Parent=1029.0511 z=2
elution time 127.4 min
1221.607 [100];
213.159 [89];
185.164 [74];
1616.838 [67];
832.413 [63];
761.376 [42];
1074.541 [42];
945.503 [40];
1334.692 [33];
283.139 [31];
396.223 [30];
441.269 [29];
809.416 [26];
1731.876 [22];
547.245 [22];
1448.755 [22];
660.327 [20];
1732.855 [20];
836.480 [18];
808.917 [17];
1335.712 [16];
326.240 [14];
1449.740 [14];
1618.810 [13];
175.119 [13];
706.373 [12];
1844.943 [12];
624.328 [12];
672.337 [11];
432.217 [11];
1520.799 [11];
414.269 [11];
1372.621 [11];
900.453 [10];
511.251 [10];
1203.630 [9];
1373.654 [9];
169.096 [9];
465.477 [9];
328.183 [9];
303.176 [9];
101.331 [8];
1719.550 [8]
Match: IVLDPANLFEIATLDEQR (confidence 50%) or IVLDPANLFELATLDEQR (confidence 50%)
The sequence fits with Ile and with Leu.
Fragment assignments for the leading candidate:
- 169.096: internal PA
- 175.119: y1
- 185.164: a2
- 213.159: b2
- 283.139: internal PAN
- 303.176: y2
- 326.240: b3
- 328.183: internal VLD
- 396.223: internal PANL
- 432.217: y3
- 441.269: b4
- 547.245: y4
- 660.327: y5
- 672.337: internal PANLFE
- 706.373: b7-NH3
- 761.376: y6
- 808.917: y14++
- 809.416: y14++ 13C
- 832.413: y7
- 836.480: b8
- 945.503: y8
- 1074.541: y9
- 1221.607: y10
- 1334.692: y11
- 1616.838: y14
- 1844.943: y16

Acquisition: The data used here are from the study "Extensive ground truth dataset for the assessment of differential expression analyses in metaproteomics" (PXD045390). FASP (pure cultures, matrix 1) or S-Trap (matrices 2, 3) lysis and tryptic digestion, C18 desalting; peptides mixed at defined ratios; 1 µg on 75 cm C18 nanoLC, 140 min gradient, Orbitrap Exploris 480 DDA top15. Digestion of the proteins employed trypsin. Instrument and fragmentation method: Orbitrap Exploris 480, HCD.